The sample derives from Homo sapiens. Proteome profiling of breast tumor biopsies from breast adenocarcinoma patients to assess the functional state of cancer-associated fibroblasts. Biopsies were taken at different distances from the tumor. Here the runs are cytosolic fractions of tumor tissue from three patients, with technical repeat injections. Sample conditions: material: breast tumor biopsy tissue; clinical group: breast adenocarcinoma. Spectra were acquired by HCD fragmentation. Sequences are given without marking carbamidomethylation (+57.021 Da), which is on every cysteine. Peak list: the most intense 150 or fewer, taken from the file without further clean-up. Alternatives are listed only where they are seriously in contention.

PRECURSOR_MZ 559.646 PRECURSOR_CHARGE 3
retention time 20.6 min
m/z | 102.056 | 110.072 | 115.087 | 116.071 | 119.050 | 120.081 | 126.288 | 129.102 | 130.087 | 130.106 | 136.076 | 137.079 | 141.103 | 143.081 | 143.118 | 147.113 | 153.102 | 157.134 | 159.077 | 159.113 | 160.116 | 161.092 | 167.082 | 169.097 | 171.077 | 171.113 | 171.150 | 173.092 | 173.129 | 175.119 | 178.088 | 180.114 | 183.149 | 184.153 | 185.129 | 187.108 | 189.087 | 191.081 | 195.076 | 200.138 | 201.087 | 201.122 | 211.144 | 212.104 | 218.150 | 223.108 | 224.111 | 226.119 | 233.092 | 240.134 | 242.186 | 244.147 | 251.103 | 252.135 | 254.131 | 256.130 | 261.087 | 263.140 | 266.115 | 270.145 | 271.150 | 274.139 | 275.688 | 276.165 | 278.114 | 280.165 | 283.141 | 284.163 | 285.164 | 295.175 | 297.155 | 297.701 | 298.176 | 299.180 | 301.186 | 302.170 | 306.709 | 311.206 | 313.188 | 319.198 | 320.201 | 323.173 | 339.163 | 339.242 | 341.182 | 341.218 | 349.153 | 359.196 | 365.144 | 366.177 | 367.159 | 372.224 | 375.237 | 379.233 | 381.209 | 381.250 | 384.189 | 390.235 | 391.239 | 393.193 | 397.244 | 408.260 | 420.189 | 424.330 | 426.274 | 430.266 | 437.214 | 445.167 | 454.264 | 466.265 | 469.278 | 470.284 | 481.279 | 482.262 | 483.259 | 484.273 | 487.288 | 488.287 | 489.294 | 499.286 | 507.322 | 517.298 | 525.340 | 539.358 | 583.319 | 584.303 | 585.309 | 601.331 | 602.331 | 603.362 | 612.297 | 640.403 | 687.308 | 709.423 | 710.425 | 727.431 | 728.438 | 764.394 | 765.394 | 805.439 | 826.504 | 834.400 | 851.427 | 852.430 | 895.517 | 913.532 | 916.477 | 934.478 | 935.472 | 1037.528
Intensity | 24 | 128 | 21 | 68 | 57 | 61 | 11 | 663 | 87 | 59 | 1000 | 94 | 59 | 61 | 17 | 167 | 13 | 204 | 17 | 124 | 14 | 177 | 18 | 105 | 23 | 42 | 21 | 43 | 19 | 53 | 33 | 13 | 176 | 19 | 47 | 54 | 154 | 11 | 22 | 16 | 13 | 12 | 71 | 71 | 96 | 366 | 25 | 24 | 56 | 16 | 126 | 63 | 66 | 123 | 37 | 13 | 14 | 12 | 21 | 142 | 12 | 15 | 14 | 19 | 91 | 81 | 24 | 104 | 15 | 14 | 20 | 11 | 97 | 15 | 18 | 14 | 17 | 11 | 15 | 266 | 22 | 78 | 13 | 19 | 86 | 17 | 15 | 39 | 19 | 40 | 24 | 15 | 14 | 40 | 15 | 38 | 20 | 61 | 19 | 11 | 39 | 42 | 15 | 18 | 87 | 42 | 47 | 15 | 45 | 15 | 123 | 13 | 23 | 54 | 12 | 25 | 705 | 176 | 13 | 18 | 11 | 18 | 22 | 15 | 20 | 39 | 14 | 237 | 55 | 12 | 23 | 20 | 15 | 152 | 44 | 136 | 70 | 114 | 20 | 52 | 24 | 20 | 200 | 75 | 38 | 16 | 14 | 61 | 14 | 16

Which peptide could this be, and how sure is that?
TSLKPISVSYNPATAK
Confidence: 0.99

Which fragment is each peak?
y1-H2O (129.10); y1-NH3 (130.09); y1-H2O 13C (130.11); Y immonium (136.08); Y immonium 13C (137.08); internal PA-CO (141.10); y1 (147.11); a2 (161.09); internal PA (169.10); b2-H2O (171.08); internal AT (173.09); internal PI-CO (183.15); internal PI-CO 13C (184.15); y4-NH3++ (187.11); b2 (189.09); y2-H2O (200.14); y2-NH3 (201.12); internal PI (211.14); internal NP (212.10); y2 (218.15); internal SY-CO (223.11); internal SY-CO 13C (224.11); internal SY-H2O (233.09); internal LK (242.19); y5++ (244.15); internal SY (251.10); internal PAT-H2O (252.14); internal SVS-H2O (256.13); internal PAT (270.15); internal PAT 13C (271.15); internal SVS (274.14); internal YN (278.11); internal PIS-H2O (280.17); internal NPA (283.14); b3-H2O (284.16); b3-H2O 13C (285.16); internal PIS (298.18); internal PIS 13C (299.18); y3-H2O (301.19); b3 (302.17); y3 (319.20); y3 13C (320.20); internal LKP (339.24); internal PATA (341.18); internal SYN (365.14); y4-H2O (372.22); internal NPAT (384.19); y4 (390.24); y4 13C (391.24); internal PISV (397.24); internal SLKP (426.27); b4 (430.27); y5-H2O (469.28); y5-H2O 13C (470.28); y5 (487.29); y5 13C (488.29); y5 13C2 (489.29); y6-H2O (583.32); y6-NH3 (584.30); y6-NH3 13C (585.31); y6 (601.33); y6 13C (602.33); b6 (640.40); b7-H2O (709.42); b7-H2O 13C (710.43); b7 (727.43); b7 13C (728.44); y7 (764.39); y7 13C (765.39); b8 (826.50); y8-NH3 (834.40); y8 (851.43); y8 13C (852.43); b9-H2O (895.52); b9 (913.53); y10 (1037.53)

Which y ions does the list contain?
y1, y2, y3, y4, y5, y6, y7, y8 and y10.

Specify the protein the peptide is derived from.
Carbonic anhydrase 1 (CA1, P00915), residues 43 to 58.

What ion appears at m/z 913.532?
m/z 913.532 corresponds to b9, i.e. the first 9 residues (TSLKPISVS), charge 1+.